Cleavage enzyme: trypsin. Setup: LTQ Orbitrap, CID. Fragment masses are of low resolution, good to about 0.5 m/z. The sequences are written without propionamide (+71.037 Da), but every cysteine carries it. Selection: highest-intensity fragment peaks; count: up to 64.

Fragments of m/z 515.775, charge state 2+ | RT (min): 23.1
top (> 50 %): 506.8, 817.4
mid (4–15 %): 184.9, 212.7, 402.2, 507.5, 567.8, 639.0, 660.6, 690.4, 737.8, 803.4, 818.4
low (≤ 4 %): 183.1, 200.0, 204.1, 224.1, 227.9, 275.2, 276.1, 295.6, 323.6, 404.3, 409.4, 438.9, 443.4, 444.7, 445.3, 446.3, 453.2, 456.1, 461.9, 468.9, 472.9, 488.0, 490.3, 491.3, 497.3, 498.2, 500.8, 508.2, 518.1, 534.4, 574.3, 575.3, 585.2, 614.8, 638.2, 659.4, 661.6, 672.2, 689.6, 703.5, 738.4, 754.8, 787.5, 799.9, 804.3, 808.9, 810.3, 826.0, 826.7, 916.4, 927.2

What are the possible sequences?
QVIDEAVEK, probability 0.98

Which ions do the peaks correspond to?
276.1 y2 | 690.4 y6 | 803.4 y7 | 402.2 y7(2+) | 638.2 b6-H2O | 738.4 b7-NH3 | 506.8 parent-H2O(2+) | 507.5 parent-NH3(2+) | 804.3 y7 isotope

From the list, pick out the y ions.
y2, y6 and y7.

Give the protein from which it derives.
ATP synthase subunit alpha (atpA, A0ABQ0ECV4), residues 479 to 487.

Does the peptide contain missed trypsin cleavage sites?
Zero.